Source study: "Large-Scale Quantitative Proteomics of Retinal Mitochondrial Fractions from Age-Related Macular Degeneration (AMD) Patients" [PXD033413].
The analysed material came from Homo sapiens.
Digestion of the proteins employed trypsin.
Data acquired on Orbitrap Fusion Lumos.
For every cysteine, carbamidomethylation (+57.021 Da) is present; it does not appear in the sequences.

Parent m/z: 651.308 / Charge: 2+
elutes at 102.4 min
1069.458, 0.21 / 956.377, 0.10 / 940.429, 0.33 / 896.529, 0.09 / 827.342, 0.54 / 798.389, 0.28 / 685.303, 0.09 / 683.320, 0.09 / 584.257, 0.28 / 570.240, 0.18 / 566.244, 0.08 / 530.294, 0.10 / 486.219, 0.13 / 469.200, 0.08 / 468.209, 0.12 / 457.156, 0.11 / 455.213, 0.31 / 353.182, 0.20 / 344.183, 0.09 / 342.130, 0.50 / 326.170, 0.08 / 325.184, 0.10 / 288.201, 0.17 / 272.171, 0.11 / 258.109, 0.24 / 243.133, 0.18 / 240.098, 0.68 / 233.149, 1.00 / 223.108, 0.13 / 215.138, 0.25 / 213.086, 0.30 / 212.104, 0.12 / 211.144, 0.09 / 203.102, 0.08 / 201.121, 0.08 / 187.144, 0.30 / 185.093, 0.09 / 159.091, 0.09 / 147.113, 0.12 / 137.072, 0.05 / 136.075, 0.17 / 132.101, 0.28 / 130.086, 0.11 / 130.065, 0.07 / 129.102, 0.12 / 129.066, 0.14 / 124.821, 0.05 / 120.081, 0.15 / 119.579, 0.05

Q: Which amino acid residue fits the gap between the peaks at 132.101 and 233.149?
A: Observed 101.048, residue mass 101.048, matched to threonine (T).

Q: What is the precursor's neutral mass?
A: 1300.601 Da = 2 × (m/z − 1.00728).

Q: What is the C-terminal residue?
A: Leucine or isoleucine, i.e. L/I.

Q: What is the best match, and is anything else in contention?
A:
- EQLDPDELETI 99%

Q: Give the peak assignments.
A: 132.10 is y1 | 185.09 is int DP-CO | 213.09 is int DP | 215.14 is y2-H2O | 233.15 is y2 | 240.10 is b2-H2O | 243.13 is int EL | 258.11 is b2 | 326.17 is int LDP | 342.13 is int PDE | 344.18 is y3-H2O | 353.18 is b3-H2O | 455.21 is int PDEL | 457.16 is int DPDE | 468.21 is b4-H2O | 469.20 is b4-NH3 | 486.22 is b4 | 566.24 is b5-NH3 | 584.26 is int PDELE | 685.30 is int PDELET | 798.39 is y7-H2O | 827.34 is b7 | 940.43 is b8 | 1069.46 is b9

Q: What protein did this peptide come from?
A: UDP-glucose:glycoprotein glucosyltransferase 1 (UGGT1, Q9NYU2), residues 644 to 654.

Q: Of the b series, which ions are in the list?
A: b2, b4, b7, b8 and b9.

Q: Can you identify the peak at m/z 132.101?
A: The ion y1 accounts for m/z 132.101: the last residue (I), charge 1+.

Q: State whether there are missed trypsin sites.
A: No missed sites.